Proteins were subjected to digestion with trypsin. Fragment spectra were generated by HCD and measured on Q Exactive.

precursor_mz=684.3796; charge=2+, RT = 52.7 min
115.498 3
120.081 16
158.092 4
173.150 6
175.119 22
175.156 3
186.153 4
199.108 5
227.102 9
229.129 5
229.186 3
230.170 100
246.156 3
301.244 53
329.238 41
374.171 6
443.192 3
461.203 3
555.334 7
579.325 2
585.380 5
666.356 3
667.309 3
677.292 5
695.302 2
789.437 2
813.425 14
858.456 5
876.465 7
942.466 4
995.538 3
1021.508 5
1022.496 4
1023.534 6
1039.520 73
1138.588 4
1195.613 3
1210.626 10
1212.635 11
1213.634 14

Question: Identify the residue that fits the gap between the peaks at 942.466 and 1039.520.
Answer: Taking the difference yields 97.054, in agreement with proline (P), residue mass 97.053.

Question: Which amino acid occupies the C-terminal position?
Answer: Arginine [R].

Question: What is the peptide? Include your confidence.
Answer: (+229.16)-VPEFSSFVAR
Reliability: firm, 99%

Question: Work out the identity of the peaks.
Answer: 120.081 (immonium F); 158.092 (y1-NH3+); 175.119 (y1+); 199.108 (PE-CO internal); 227.102 (PE internal); 229.129 (y2-NH3+); 230.170 (whole tag); 246.156 (y2+); 301.244 (a1+); 329.238 (b1+); 374.171 (PEF internal); 461.203 (PEFS internal); 555.334 (b3+); 579.325 (y5+); 666.356 (y6+); 695.302 (PEFSSF internal); 789.437 (b5+); 813.425 (y7+); 858.456 (b6-H2O+); 876.465 (b6+); 942.466 (y8+); 995.538 (a7+); 1021.508 (y9-H2O+); 1022.496 (y9-NH3+); 1023.534 (b7+); 1039.520 (y9+)

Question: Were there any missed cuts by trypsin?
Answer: Count: 0.

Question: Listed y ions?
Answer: y1, y2, y5, y6, y7, y8 and y9.

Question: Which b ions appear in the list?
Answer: b1, b3, b5, b6 and b7.